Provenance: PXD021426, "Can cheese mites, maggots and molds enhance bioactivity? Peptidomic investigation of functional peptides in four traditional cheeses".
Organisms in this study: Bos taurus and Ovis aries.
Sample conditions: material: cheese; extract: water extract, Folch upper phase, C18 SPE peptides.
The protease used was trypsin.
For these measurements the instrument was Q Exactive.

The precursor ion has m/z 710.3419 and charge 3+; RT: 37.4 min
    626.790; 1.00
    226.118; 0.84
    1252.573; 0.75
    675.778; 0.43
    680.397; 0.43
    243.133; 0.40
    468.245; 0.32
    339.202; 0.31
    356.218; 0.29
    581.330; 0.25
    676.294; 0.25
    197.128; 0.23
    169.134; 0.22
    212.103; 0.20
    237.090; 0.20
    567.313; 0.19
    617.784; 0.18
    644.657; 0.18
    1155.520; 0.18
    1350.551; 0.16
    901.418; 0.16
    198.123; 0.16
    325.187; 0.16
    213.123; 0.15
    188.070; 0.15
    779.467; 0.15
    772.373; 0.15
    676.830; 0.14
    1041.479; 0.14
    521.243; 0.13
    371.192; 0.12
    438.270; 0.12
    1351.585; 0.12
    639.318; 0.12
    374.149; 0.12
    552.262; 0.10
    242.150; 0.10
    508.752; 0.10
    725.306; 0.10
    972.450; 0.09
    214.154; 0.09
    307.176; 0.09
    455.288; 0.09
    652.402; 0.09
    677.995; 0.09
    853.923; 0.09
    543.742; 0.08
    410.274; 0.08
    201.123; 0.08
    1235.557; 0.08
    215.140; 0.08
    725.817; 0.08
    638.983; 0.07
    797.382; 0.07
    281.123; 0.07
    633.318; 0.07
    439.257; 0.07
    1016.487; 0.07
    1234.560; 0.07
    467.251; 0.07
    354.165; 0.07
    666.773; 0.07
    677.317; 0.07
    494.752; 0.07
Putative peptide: VPQLEIVPNS(ph)AEERLHSM, 0.99
Modified residues: phosphorylation on S10
Precursor error: +0.7 ppm
Share of listed intensity explained: 79%
Protein: Alpha-S1-casein (CSN1S1, P02662)
Position in protein: 121-138
Specificity: one end was not made by the enzyme
Explained peaks: 237.090: y_2, 374.149: y_3, 772.373: y_6, 901.418: y_7, 972.450: y_8, 1350.551: y_11, 675.778: y_11(2+), 725.306: y_12(2+), 677.317: y_17(3+), 197.128: b_2, 325.187: b_3, 438.270: b_4, 567.313: b_5, 680.397: b_6, 779.467: b_7, 1041.479: y_9-H3PO4, 521.243: y_9-H3PO4(2+), 1155.520: y_10-H3PO4, 1252.573: y_11-H3PO4, 626.790: y_11-H3PO4(2+), 666.773: y_11-H2O(2+), 797.382: y_14-H3PO4(2+), 853.923: y_15-H3PO4(2+), 307.176: b_3-H2O, 169.134: a_2, 410.274: a_4, 652.402: a_6, 198.123: internal-PQ-CO, 212.103: internal-PN, 214.154: internal-QL-CO, 215.140: internal-LE-CO, 226.118: internal-PQ, 242.150: internal-QL, 243.133: internal-LE, 339.202: internal-PQL, 356.218: internal-LEI, 371.192: internal-QLE, 439.257: internal-EIVP, 455.288: internal-LEIV, 468.245: internal-PQLE, 581.330: internal-PQLEI